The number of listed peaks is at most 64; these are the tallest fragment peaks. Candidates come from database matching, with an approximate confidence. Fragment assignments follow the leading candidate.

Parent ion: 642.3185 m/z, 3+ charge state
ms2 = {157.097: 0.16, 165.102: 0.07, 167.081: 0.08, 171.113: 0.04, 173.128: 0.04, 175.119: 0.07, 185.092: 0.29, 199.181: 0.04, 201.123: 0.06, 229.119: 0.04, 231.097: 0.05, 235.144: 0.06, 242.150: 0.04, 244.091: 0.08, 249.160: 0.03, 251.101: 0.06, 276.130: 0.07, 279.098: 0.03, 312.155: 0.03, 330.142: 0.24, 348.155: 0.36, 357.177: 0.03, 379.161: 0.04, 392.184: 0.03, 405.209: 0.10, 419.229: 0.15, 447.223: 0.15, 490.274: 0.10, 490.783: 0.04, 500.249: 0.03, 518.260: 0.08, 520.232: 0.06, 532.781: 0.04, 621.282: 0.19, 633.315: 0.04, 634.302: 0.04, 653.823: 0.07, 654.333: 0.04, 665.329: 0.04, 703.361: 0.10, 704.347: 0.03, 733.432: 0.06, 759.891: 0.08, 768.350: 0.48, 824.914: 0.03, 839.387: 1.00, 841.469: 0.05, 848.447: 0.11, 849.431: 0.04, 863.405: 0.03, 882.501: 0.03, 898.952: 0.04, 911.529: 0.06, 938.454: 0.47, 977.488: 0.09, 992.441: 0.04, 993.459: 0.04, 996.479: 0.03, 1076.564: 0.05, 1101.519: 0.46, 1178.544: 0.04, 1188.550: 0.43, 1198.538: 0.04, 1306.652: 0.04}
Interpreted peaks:
- b3, 244.091
- b5, 520.232
- y13²⁺, 653.823
- y14²⁺, 703.361
- y8, 733.432
- y15²⁺, 759.891
- y9, 848.447
- y17²⁺, 898.952
- y10, 977.488
- y11, 1076.564
- y13, 1306.652
Candidate: GADYLVTEVEN[Deamidated]GGSLGSKK
Conf.: 0.85
Mods: deamidation on N11 | Molecular formula: C82H133N21O32 | Theoretical neutral mass: 1923.9426 Da | Error: -4.6 ppm | Matched intensity: 11% | Bonds covered: 9 of 18 | Observed mass: 1923.934 Da | Order not shown by the fragments: G1-A2, T7-E8, G12-K19

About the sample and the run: The sample derives from Cricetulus griseus. Experimental condition: strain: CHO-K1 (monoclonal antibody producing); material: cells; medium: SFM-II; treatment: 37 °C (no shift). Digest: trypsin. The spectra come from Orbitrap Eclipse, and fragmentation was by HCD.